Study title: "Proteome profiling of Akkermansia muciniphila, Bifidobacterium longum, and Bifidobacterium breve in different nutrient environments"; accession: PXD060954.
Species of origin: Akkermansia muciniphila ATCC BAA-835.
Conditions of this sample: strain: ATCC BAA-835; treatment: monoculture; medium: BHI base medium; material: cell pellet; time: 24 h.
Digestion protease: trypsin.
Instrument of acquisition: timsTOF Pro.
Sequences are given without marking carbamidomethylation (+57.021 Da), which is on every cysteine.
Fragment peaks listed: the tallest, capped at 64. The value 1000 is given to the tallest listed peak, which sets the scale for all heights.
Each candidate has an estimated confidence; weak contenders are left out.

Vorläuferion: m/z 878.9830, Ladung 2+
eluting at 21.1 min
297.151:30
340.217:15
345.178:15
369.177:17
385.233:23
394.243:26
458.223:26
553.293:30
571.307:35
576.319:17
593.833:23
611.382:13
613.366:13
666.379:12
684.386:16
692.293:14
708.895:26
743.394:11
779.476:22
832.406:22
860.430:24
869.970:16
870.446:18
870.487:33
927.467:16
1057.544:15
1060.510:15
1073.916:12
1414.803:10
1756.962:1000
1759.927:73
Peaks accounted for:
y7 832.406
y10(2+) +IIK 593.833
y12 +DL 1414.803
b5 458.223
b6 +L 571.307
b7 +I 684.386
b6-H2O 553.293
b7-H2O 666.379
b8-H2O 779.476
precursor-H2O(2+) 869.970
precursor-NH3(2+) 870.487
precursor 1756.962
Peptide matches:
1. TGLADLIIKEELEGQK | 90%
Molecular formula: C77H133N19O27
Calculated mass: 1755.9618 Da
Precursor error: -5.9 ppm
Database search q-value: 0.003
From protein: Cytidyltransferase-related domain protein (Amuc_1747, B2UMK9)
Protein positions: 63-78
Measured neutral mass: 1755.951 Da
Residues whose order the peaks leave open: T1-A4, I8-K9, E10-K16